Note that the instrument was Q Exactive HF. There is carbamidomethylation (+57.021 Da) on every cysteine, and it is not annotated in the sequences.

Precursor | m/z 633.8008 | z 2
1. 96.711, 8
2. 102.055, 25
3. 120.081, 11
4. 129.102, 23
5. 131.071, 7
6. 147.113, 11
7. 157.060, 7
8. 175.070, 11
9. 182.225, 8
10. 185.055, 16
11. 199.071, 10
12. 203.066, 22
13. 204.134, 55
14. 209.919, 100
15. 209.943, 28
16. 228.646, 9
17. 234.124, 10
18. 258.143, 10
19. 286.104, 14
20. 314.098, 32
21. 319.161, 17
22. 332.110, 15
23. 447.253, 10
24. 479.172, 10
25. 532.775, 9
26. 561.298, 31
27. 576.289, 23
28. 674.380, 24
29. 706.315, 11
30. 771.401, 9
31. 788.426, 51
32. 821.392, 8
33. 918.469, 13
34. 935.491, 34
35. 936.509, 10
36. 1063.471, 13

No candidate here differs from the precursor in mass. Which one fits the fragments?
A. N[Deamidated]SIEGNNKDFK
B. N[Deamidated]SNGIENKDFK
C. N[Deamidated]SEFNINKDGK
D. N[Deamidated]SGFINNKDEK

(C)
Totals of matched b and y ions: 4 for A, 5 for B, 15 for C and 4 for D.

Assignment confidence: almost certain, 99%
Annotation:
147.113  y(1)
204.134  y(2)
319.161  y(3)
447.253  y(4)
561.298  y(5)
674.380  y(6)
788.426  y(7)
935.491  y(8)
532.775  y(9)^2
576.289  y(10)^2
203.066  b(2)
332.110  b(3)
479.172  b(4)
706.315  b(6)
1063.471  b(9)
129.102  y(1)-18
771.401  y(7)-17
918.469  y(8)-17
185.055  b(2)-18
314.098  b(3)-18
175.070  a(2)
102.055  imm E
120.081  imm F
936.509  y(8) 13C